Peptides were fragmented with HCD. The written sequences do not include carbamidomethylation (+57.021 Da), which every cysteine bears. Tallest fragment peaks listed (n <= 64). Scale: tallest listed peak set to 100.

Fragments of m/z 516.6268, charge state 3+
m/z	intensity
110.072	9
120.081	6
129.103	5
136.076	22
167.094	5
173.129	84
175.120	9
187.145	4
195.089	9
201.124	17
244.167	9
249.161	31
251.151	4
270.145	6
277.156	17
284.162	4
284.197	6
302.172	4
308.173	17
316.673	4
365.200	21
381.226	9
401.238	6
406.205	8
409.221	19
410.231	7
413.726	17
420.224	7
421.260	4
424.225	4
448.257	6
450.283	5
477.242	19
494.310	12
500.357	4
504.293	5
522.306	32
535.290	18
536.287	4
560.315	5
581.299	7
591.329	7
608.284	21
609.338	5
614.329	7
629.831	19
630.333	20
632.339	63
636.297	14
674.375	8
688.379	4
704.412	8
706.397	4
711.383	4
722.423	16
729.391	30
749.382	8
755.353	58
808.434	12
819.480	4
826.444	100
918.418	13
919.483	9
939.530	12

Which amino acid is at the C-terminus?
Arginine [R].

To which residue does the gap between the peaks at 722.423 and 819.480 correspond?
A difference of 97.057 is observed; it matches proline (P), residue mass 97.053.

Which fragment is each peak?
110.072 (imm H); 167.094 (int GH-CO); 173.129 (a2); 175.120 (y1); 195.089 (int GH); 201.124 (b2); 251.151 (int HL); 284.162 (b3-H2O); 302.172 (b3); 308.173 (int LGH); 316.673 (y6^2); 365.200 (y7^2); 401.238 (b8-H2O^2); 409.221 (int TLGH); 413.726 (y8^2); 421.260 (int LGHL); 448.257 (y4); 535.290 (y5); 591.329 (b6-H2O); 609.338 (b6); 614.329 (y6-H2O); 632.339 (y6); 674.375 (y13^2); 704.412 (b7-H2O); 711.383 (y7-H2O); 722.423 (b7); 729.391 (y7); 808.434 (y8-H2O); 819.480 (b8); 826.444 (y8); 939.530 (y9)

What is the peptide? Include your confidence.
SLTLGHLPPPSSSVR
Probability: 0.99

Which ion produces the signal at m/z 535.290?
That peak, m/z 535.290, is y5: the last 5 residues (SSSVR), charge 1+.

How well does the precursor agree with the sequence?
The deviation from the calculated m/z of 516.6229 is +7.6 ppm.

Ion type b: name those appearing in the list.
b2, b3, b6, b7 and b8.

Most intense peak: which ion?
The peak at m/z 826.444 is the ion y8, which here means the last 8 residues (PPPSSSVR), charge 1+.